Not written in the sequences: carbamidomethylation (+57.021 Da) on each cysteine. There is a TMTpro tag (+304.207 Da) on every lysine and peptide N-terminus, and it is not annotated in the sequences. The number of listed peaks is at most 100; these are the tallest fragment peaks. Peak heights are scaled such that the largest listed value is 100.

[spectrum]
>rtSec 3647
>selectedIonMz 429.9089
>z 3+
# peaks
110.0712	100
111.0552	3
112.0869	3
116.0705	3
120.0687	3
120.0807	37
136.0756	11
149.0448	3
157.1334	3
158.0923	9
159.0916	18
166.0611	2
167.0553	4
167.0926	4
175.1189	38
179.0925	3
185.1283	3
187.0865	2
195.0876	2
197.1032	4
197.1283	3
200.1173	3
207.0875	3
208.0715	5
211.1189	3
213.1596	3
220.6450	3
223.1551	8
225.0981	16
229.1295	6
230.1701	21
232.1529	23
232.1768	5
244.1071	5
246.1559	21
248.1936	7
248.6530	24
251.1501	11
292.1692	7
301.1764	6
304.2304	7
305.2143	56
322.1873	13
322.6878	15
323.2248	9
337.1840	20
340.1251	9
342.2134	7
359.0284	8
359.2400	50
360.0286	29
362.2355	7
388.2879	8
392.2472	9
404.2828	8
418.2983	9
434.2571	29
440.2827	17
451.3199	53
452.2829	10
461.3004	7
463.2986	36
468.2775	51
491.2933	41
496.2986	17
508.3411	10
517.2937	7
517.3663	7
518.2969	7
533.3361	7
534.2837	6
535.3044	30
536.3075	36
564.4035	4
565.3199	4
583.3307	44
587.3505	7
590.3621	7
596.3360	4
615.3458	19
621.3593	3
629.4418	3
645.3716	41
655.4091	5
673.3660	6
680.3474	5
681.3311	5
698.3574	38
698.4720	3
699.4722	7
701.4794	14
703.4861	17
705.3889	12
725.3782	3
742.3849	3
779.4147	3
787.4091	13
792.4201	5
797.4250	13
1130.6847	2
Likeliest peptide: WVN[+0.9840]SHLAR, very high, 99%
Modifications: deamidation on N3; Calculated monoisotopic mass: 1286.7056 Da; Mass error: -0.6 ppm; Share of listed intensity explained: 43%; Backbone bonds with an ion: 7 of 7; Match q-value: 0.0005; Observed mass: 1286.705 Da; Order not shown by the fragments: none
Fragment matches: {"175.1189": "y1", "246.1559": "y2", "359.2400": "y3", "496.2986": "y4", "248.6530": "y4++", "583.3307": "y5", "292.1692": "y5++", "698.3574": "y6", "797.4250": "y7", "491.2933": "b1", "590.3621": "b2", "705.3889": "b3", "792.4201": "b4", "158.0923": "y1-NH3", "229.1295": "y2-NH3", "342.2134": "y3-NH3", "565.3199": "y5-H2O", "680.3474": "y6-H2O", "681.3311": "y6-NH3", "779.4147": "y7-H2O", "463.2986": "a1", "322.1873": "internal HLA", "340.1251": "internal N[+0.9840]SH", "110.0712": "Imm-H", "112.0869": "Imm-R-NH3", "159.0916": "Imm-W", "305.2143": "intact tag"}

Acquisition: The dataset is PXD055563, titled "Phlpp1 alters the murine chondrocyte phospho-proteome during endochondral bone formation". This sample is of Mus musculus origin. Conditions of this sample: material: chondrocytes; extract: total protein (unenriched); fraction: 06. The digesting enzyme was trypsin. Tandem mass spectra were obtained on Orbitrap Fusion Lumos.